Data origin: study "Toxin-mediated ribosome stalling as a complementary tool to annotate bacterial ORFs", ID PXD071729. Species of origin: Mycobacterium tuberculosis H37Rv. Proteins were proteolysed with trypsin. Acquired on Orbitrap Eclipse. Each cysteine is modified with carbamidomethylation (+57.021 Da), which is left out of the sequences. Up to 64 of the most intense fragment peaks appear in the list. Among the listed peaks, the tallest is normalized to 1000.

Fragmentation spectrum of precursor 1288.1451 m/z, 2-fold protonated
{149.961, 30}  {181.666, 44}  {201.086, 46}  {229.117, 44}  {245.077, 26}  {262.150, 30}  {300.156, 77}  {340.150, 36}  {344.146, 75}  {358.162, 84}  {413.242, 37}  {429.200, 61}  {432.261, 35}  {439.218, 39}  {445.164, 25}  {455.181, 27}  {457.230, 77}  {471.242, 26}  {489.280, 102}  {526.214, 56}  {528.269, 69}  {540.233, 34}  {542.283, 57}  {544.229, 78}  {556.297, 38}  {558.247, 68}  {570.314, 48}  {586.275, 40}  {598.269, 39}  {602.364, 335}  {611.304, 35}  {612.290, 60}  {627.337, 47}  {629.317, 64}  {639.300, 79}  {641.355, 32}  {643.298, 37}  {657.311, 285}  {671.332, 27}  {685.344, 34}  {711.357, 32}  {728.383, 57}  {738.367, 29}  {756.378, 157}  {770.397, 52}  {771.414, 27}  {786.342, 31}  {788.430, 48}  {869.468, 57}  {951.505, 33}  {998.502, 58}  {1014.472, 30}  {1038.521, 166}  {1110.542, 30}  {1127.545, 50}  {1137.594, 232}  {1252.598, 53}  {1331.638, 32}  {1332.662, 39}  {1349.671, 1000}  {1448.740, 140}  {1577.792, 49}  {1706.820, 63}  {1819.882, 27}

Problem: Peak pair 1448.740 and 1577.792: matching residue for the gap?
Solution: The difference is 129.052, which corresponds to glutamate (E), residue mass 129.043.

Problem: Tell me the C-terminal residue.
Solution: Arginine (R).

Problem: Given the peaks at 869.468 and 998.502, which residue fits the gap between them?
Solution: Peak-to-peak difference 129.034; matches glutamate (E), residue mass 129.043.

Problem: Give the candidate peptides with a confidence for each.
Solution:
#1 AEVEDLVLEEVPDVSYADIGGLSR (99%)

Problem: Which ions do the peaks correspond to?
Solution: b(2) 201.086 | internal EV 229.117 | internal ED 245.077 | y(2) 262.150 | b(3) 300.156 | internal EVE-H2O 340.150 | internal VED 344.146 | internal EVE 358.162 | b(4) 429.200 | y(4) 432.261 | internal VEDL 457.230 | internal VLEE 471.242 | y(5) 489.280 | b(5)-H2O 526.214 | b(5) 544.229 | y(6) 602.364 | a(6) 629.317 | b(6)-H2O 639.300 | b(6) 657.311 | a(7) 728.383 | b(7)-H2O 738.367 | b(7) 756.378 | y(8)-NH3 771.414 | y(8) 788.430 | b(8) 869.468 | y(9) 951.505 | b(9) 998.502 | y(10) 1038.521 | b(10) 1127.545 | y(11) 1137.594 | y(12) 1252.598 | y(13)-H2O 1331.638 | y(13)-NH3 1332.662 | y(13) 1349.671 | y(14) 1448.740 | y(15) 1577.792 | y(16) 1706.820 | y(17) 1819.882

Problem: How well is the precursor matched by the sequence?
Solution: Expected m/z 1288.1423; deviation +2.2 ppm.

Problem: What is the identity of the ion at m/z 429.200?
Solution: At m/z 429.200 the ion is b(4), which denotes the first 4 residues (AEVE), charge 1+.

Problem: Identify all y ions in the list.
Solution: y2, y4, y5, y6, y8, y9, y10, y11, y12, y13, y14, y15, y16 and y17.

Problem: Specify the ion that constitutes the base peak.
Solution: m/z 1349.671 is y(13): the last 13 residues (PDVSYADIGGLSR), charge 1+.